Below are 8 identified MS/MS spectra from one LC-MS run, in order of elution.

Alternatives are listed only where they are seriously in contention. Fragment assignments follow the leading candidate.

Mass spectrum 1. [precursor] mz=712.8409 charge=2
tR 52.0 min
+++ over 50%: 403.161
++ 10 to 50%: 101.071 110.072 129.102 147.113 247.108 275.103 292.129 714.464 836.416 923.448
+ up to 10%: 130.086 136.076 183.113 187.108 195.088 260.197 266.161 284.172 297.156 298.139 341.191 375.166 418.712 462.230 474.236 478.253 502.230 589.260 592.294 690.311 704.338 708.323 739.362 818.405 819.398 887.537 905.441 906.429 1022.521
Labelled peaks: y1 at 147.113 | y2 at 284.172 | y3 at 341.191 | y4 at 478.253 | y5 at 592.294 | y6 at 739.362 | y7 at 836.416 | y7^2+ at 418.712 | y8 at 923.448 | y8^2+ at 462.230 | y9 at 1022.521 | b2 at 275.103 | b3 at 403.161 | b4 at 502.230 | b5 at 589.260 | y1-H2O at 129.102 | y1-NH3 at 130.086 | y2-H2O at 266.161 | y8-H2O at 905.441 | y8-NH3 at 906.429 | a2 at 247.108 | a3 at 375.166 | a4 at 474.236 | internal VS at 187.108 | internal HG at 195.088 | internal YQ at 292.129 | internal PFNHGH at 690.311 | imm(Q) at 101.071 | imm(H) at 110.072 | imm(Y) at 136.076
Candidates:
  (pyro)-QYQVSPFNHGHK (prob. 0.99)
Mods: cyclisation to pyroglutamate on the N-terminus
Explained intensity: 88%
Source protein: Delta-1-pyrroline-5-carboxylate dehydrogenase, mitochondrial (ALDH4A1, P30038)
Species: Homo sapiens

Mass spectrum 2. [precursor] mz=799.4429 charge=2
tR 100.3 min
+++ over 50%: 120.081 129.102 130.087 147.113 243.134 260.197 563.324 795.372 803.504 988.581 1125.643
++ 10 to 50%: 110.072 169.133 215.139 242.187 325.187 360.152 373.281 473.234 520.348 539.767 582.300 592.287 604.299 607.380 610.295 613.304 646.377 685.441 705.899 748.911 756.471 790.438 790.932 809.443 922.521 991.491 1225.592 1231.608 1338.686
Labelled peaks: y1 at 147.113 | y2 at 260.197 | y3 at 373.281 | y4 at 520.348 | y5 at 607.380 | y7 at 803.504 | y9 at 988.581 | y10 at 1125.643 | y10^2+ at 563.324 | y14^2+ at 748.911 | b4 at 360.152 | b5 at 473.234 | b6 at 610.295 | b8 at 795.372 | b10 at 991.491 | b11^2+ at 539.767 | b12 at 1225.592 | b12^2+ at 613.304 | b13 at 1338.686 | y1-H2O at 129.102 | y1-NH3 at 130.087 | y2-H2O at 242.187 | b6-H2O at 592.287 | b12-H2O^2+ at 604.299 | a6 at 582.300 | prec-H2O^2+ at 790.438 | prec-NH3^2+ at 790.932 | internal QPV at 325.187 | imm(H) at 110.072 | imm(F) at 120.081
Candidates:
  TSGNLHGQPVSFLLK (prob. 0.99)
Mods: none
Explained intensity: 79%
Source protein: Arginase-1 (ARG1, P05089)
Species: Homo sapiens

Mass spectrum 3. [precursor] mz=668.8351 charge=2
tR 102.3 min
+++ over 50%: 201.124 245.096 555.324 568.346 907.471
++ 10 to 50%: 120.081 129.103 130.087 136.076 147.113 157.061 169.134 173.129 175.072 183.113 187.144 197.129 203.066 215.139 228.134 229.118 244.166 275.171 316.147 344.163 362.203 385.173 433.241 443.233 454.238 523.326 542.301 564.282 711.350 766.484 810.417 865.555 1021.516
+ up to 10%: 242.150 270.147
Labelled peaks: y1 at 147.113 | y3 at 275.171 | y4 at 362.203 | y5 at 433.241 | y6 at 564.282 | y7 at 711.350 | y8 at 810.417 | y9 at 907.471 | y9^2+ at 454.238 | y10 at 1021.516 | b2 at 203.066 | b3 at 316.147 | y1-H2O at 129.103 | y1-NH3 at 130.087 | y2-NH3 at 201.124 | a2 at 175.072 | internal PV-CO at 169.134 | internal PV at 197.129 | internal LN at 228.134 | internal DL at 229.118 | imm(F) at 120.081
Candidates:
  SDLNPVFMASGAK (prob. 0.99)
Mods: none
Explained intensity: 55%
Source protein: Xanthine dehydrogenase/oxidase (XDH, P47989)
Species: Homo sapiens

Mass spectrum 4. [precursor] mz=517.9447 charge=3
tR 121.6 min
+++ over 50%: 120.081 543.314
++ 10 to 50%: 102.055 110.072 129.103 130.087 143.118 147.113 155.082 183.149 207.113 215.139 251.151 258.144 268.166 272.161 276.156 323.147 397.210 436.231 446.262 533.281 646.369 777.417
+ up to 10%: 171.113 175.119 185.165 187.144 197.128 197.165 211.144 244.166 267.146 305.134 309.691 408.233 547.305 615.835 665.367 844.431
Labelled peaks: y1 at 147.113 | y2 at 276.156 | y4 at 446.262 | y5 at 543.314 | y5^2+ at 272.161 | y7 at 777.417 | b3 at 323.147 | b4 at 436.231 | b5 at 533.281 | b5^2+ at 267.146 | b6 at 646.369 | y1-H2O at 129.103 | y1-NH3 at 130.087 | y2-H2O at 258.144 | b3-H2O at 305.134 | b8-H2O at 844.431 | a4 at 408.233 | internal GI-CO at 143.118 | internal PG at 155.082 | internal GI at 171.113 | internal LP-CO at 183.149 | internal LP at 211.144 | internal HL at 251.151 | internal PGI at 268.166 | internal PGIE at 397.210 | imm(E) at 102.055 | imm(H) at 110.072 | imm(F) at 120.081
Candidates:
  NAHLPLESFPGIEK (prob. 0.99)
Mods: none
Explained intensity: 85%
Source protein: Flavin-containing monooxygenase 5 (FMO5, P49326)
Species: Homo sapiens

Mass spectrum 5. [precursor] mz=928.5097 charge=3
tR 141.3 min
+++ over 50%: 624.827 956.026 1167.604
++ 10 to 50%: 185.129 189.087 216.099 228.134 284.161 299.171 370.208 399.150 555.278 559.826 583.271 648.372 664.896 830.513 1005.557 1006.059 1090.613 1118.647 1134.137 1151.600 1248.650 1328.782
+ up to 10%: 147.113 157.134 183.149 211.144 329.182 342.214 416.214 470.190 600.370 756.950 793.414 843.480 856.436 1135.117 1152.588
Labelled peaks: y1 at 147.113 | y6 at 600.370 | y11 at 1118.647 | y11^2+ at 559.826 | y13 at 1328.782 | y13^2+ at 664.896 | y15^2+ at 756.950 | y19^2+ at 956.026 | y20^2+ at 1005.557 | y22^2+ at 1090.613 | y23^2+ at 1134.137 | b2 at 189.087 | b4 at 416.214 | b3-H2O at 284.161 | b9-NH3 at 856.436 | internal AL-CO at 157.134 | internal LP-CO at 183.149 | internal AL at 185.129 | internal LP at 211.144 | internal NT at 216.099 | internal LN at 228.134 | internal TLN at 329.182 | internal PEGD at 399.150 | internal PEGDA at 470.190 | internal PEGDAL at 583.271 | y20^2+ M+1 at 1006.059
Candidates:
  STLNTSGLVPEGDALPIPGAHRPGVVTK (prob. 0.90)
Mods: none
Explained intensity: 58%
Source protein: Cytosolic 10-formyltetrahydrofolate dehydrogenase (ALDH1L1, O75891)
Species: Homo sapiens

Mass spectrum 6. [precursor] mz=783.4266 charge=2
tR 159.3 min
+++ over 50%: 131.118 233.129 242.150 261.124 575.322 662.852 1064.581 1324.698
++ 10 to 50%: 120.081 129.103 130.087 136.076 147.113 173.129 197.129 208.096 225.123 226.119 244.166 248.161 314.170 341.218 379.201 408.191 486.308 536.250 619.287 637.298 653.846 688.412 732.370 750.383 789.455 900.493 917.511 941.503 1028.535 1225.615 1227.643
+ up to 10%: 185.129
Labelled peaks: y1 at 147.113 | y2 at 248.161 | y3 at 379.201 | y5 at 575.322 | y6 at 688.412 | y7 at 789.455 | y8 at 917.511 | y9 at 1064.581 | y10 at 1227.643 | y11 at 1324.698 | y11^2+ at 662.852 | b2 at 242.150 | y1-H2O at 129.103 | y1-NH3 at 130.087 | y8-NH3 at 900.493 | y11-H2O^2+ at 653.846 | b2-NH3 at 225.123 | internal PV at 197.129 | internal QP at 226.119 | internal PY-CO at 233.129 | internal PY at 261.124 | internal PYF at 408.191 | internal QPYF at 536.250 | internal PYFQT at 637.298 | internal PYFQTL at 750.383 | imm(F) at 120.081 | imm(Y) at 136.076
Candidates:
  LQPYFQTLPVMTK (prob. 0.99)
Mods: none
Explained intensity: 76%
Source protein: Bactericidal permeability-increasing protein (BPI, P17213)
Species: Homo sapiens

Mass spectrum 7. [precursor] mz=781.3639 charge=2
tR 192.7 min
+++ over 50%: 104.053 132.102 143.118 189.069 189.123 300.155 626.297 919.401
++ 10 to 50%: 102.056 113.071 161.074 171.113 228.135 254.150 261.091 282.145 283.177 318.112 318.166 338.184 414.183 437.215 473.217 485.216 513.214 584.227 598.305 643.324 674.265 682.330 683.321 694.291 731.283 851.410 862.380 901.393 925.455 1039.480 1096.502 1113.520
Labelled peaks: y1 at 132.102 | y2 at 189.123 | y3 at 318.166 | y7 at 694.291 | y9 at 862.380 | y10 at 919.401 | b2 at 171.113 | b3 at 228.135 | b7 at 643.324 | b11 at 925.455 | b13 at 1113.520 | y3-H2O at 300.155 | y10-H2O at 901.393 | b6-NH3 at 513.214 | b7-NH3 at 626.297 | b8-H2O at 682.330 | b8-NH3 at 683.321 | b10-NH3 at 851.410 | b12-NH3 at 1039.480 | b13-NH3 at 1096.502 | a2 at 143.118 | internal GM-CO at 161.074 | internal GM at 189.069 | internal ME at 261.091 | internal GME at 318.112 | internal PAGMG at 414.183 | imm(E) at 102.056 | imm(M) at 104.053
Candidates:
  GIGMGNIGPAGMGMEGI (prob. 0.99)
Mods: none
Explained intensity: 80%
Source protein: Heterogeneous nuclear ribonucleoprotein M (HNRNPM, P52272)
Species: Homo sapiens

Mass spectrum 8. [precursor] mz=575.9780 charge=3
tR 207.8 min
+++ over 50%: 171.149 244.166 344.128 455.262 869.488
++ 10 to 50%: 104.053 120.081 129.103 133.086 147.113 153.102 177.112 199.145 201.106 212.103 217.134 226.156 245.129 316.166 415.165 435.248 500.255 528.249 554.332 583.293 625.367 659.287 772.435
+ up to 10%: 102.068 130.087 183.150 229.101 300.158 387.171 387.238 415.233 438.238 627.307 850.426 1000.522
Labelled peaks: y1 at 147.113 | y2 at 244.166 | y4 at 455.262 | y5 at 554.332 | y6 at 625.367 | y7 at 772.435 | y8 at 869.488 | y8^2+ at 435.248 | y9 at 1000.522 | b2 at 199.145 | y1-H2O at 129.103 | y1-NH3 at 130.087 | y2-H2O at 226.156 | y4-NH3 at 438.238 | a2 at 171.149 | internal PM-CO at 201.106 | internal PN at 212.103 | internal PF-CO at 217.134 | internal PM at 229.101 | internal PF at 245.129 | internal DAL at 300.158 | internal PFA at 316.166 | internal PMD at 344.128 | internal PMDA at 415.165 | internal PFAV at 415.233 | internal PMDAL at 528.249 | internal PMDALM at 659.287 | imm(M) at 104.053 | imm(F) at 120.081
Candidates:
  VVPMDALMPFAVPNPK (prob. 0.99)
Mods: none
Explained intensity: 87%
Source protein: Fumarylacetoacetase (FAH, P16930)
Species: Homo sapiens

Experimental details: The material is from Homo sapiens. Recorded for this sample: method: Q Exactive, LC-MS/MS. Spectra were acquired by HCD fragmentation.